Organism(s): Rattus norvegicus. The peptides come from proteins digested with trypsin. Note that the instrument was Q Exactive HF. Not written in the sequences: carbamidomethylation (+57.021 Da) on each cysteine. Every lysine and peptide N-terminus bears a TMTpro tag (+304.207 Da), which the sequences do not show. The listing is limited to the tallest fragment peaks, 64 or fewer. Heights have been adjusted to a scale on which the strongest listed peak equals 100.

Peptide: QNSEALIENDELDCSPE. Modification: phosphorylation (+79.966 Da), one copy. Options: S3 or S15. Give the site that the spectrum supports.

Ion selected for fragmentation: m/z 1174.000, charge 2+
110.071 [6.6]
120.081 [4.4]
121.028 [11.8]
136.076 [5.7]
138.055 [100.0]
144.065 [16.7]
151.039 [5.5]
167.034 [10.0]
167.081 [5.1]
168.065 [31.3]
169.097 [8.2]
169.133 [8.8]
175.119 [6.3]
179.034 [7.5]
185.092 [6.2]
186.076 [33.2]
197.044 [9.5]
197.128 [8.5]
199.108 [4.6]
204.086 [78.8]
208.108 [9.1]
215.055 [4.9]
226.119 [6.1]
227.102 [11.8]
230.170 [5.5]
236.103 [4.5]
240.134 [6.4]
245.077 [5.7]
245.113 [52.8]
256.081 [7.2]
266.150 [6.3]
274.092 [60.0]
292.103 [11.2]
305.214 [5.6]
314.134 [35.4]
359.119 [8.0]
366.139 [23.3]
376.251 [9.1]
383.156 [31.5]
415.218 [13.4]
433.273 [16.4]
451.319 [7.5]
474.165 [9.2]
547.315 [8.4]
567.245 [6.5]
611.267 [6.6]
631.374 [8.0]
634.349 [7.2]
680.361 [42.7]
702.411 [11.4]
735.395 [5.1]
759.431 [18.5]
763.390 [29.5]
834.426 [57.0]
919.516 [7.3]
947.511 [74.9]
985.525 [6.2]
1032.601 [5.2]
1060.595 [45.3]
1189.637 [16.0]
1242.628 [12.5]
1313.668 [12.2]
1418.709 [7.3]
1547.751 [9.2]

The modification must be on S15, not on S3, to fit b5 at 834.426, b6 at 947.511 and b7 at 1060.595. S15 bears the modification, and the peptide is QNSEALIENDELDCS(ph)PE.

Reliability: 99%
Annotated peaks: 245.113 y2 | 433.273 b1 | 547.315 b2 | 634.349 b3 | 763.390 b4 | 834.426 b5 | 947.511 b6 | 1060.595 b7 | 1189.637 b8 | 1418.709 b10 | 1547.751 b11 | 227.102 y2-H2O | 314.134 y3-H3PO4 | 474.165 y4-H3PO4 | 735.395 a4 | 919.516 a6 | 1032.601 a7 | 359.119 internal-END | 305.214 whole tag